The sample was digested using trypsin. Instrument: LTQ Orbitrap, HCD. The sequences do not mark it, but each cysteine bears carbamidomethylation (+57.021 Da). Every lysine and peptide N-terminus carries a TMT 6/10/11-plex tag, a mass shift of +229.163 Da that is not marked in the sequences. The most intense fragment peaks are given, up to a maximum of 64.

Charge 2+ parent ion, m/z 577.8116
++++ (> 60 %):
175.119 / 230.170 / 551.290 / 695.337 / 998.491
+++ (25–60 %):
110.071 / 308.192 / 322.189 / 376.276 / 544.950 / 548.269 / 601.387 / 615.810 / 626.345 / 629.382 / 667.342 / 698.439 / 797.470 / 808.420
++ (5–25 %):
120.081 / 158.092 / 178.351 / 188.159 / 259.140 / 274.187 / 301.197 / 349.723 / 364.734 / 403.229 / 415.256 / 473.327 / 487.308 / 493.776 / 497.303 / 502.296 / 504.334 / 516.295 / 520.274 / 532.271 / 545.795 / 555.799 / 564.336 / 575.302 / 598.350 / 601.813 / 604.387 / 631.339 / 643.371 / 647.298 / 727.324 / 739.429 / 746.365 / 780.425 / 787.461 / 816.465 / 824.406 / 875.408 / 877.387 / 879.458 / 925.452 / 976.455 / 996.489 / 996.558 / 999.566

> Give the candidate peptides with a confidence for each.
TGCFIATR
Estimated probability: 99%

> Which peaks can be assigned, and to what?
| m/z | ion |
|---|---|
| 175.12 | y1 |
| 824.41 | y7 |
| 548.27 | b3 |
| 695.34 | b4 |
| 808.42 | b5 |
| 879.46 | b6 |
| 158.09 | y1-17 |
| 259.14 | y2-17 |
| 520.27 | a3 |
| 667.34 | a4 |
| 780.43 | a5 |
| 120.08 | Imm-F |
| 230.17 | intact tag |

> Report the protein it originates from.
Tyrosine-protein phosphatase non-receptor type 7 (PTPN7, P35236, Homo sapiens), residues 298 to 305 (other genes whose proteins hold it: 1).

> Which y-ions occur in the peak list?
y1 and y7.

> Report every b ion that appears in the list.
b3, b4, b5 and b6.

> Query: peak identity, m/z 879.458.
The identity of the m/z 879.458 peak is b6: the first 6 residues (TGCFIA), charge 1+.